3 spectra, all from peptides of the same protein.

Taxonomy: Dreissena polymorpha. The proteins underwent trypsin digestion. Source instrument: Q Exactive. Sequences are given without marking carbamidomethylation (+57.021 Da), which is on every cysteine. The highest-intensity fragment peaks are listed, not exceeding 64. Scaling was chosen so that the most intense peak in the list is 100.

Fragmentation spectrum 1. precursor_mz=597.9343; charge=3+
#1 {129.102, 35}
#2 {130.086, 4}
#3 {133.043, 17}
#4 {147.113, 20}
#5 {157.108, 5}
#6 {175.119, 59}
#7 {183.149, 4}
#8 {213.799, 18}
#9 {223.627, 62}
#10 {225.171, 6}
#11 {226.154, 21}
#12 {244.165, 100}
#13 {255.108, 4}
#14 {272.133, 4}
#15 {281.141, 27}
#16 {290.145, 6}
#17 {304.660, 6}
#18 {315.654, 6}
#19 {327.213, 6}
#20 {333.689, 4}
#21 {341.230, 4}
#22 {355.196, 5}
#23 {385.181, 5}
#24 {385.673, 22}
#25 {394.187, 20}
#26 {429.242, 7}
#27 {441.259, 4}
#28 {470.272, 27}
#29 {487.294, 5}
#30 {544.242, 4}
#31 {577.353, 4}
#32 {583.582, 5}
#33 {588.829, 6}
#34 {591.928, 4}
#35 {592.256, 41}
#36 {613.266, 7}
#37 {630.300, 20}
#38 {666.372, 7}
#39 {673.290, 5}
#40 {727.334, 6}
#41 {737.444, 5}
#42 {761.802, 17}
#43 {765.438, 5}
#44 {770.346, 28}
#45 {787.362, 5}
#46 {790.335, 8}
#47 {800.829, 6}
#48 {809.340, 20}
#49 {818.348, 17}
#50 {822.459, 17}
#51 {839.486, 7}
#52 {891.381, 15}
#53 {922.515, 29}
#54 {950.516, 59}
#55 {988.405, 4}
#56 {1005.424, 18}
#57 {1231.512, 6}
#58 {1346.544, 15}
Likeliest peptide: RIAECCTNPEDRDR 99%
Interpreted peaks: 175.12 y1 +R | 290.15 y2 +D | 223.63 y3++ +R | 281.14 y4++ +D | 787.36 y6 +PE | 394.19 y6++ | 761.80 y12++ | 818.35 y13++ +I | 341.23 b3 +RIA | 470.27 b4 +E | 630.30 b5 +C | 315.65 b5++ | 790.34 b6 +C | 891.38 b7 +T | 1005.42 b8 +N | 1231.51 b10 +PE | 1346.54 b11 +D | 809.34 b13++ +RD | 157.11 y1-H2O | 272.13 y2-H2O | 544.24 y4-NH3 | 673.29 y5-NH3 | 770.35 y6-NH3 | 385.18 y6-H2O++ | 385.67 y6-NH3++ | 613.27 b5-NH3 | 988.41 b8-NH3 | 800.83 b13-NH3++ | 591.93 precursor-H2O+++ | 592.26 precursor-NH3+++ | 133.04 imm(C(cam))

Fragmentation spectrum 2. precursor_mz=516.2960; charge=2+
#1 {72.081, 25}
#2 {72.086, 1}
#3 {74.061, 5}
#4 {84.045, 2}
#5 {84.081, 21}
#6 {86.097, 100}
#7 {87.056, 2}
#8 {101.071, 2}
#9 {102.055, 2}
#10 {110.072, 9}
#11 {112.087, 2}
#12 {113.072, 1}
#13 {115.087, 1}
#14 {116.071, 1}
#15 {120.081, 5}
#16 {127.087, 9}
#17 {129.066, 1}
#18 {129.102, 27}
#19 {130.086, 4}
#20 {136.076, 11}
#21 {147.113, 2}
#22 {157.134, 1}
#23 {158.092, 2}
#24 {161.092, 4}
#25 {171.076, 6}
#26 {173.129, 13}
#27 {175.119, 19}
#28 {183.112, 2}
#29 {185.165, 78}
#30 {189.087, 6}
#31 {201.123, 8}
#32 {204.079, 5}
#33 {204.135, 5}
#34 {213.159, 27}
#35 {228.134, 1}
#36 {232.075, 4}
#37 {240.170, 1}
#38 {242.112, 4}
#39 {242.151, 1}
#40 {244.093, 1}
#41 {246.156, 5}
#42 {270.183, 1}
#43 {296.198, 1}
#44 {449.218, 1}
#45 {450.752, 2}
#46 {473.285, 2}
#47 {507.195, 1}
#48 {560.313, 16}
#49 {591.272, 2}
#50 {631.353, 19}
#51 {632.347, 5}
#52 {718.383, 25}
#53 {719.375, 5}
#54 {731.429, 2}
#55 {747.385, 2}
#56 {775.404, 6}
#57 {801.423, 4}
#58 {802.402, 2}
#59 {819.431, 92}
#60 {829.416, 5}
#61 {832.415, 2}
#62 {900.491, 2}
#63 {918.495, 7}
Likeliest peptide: IVTSASNIAR 99%
Interpreted peaks: 175.12 y1 +R | 246.16 y2 +A | 473.29 y4 +NI | 560.31 y5 +S | 631.35 y6 +A | 718.38 y7 +S | 819.43 y8 +T | 918.50 y9 +V | 213.16 b2 +IV | 158.09 y1-NH3 | 801.42 y8-H2O | 802.40 y8-NH3 | 900.49 y9-H2O | 450.75 y9-H2O++ | 296.20 b3-H2O | 185.17 a2 | 161.09 TS-CO internal | 171.08 TS-H2O internal | 173.13 VT-CO internal | 183.11 VT-H2O internal | 189.09 TS internal | 201.12 VT internal | 228.13 NI internal | 72.08 imm(V) | 74.06 imm(T) | 86.10 imm(L/I) | 87.06 imm(N) | 112.09 imm(R-NH3)

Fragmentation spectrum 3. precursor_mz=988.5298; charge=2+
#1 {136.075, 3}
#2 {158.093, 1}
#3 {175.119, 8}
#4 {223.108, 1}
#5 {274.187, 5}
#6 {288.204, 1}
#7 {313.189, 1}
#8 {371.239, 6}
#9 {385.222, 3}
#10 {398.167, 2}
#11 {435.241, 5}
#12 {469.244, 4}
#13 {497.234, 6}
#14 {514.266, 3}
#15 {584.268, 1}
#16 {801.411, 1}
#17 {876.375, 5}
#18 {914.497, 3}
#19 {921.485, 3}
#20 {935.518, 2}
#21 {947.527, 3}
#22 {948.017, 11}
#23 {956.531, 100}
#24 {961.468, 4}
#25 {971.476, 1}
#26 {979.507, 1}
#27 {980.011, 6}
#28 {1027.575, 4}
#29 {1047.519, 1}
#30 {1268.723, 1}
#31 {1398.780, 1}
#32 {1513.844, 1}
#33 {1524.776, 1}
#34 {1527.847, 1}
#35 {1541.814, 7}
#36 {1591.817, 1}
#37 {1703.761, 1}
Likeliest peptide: RVEESSILLLQASDM(ox)LR 99%
Interpreted peaks: 175.12 y1 +R | 288.20 y2 +L | 435.24 y3 +M(ox) | 1591.82 y14 | 385.22 b3 +RVE | 514.27 b4 +E | 801.41 b7 +SSI | 914.50 b8 +L | 1027.58 b9 +L | 1268.72 b11 +LQ | 1541.81 b14 +ASD | 158.09 y1-NH3 | 371.24 y3-CH4SO | 1527.85 y14-CH4SO | 497.23 b4-NH3 | 584.27 b5-NH3 | 1524.78 b14-NH3 | 956.53 precursor-CH4SO++ | 979.51 precursor-H2O++ | 980.01 precursor-NH3++ | 313.19 LQA internal

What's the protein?
Vinculin (DPMN_012852, A0A9D4N7T8).

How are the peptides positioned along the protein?
RVEESSILLLQASDMLR (60-76), RIAECCTNPEDRDR (287-300), IVTSASNIAR (623-632).

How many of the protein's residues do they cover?
41 of 1009 amino acid residues (4%).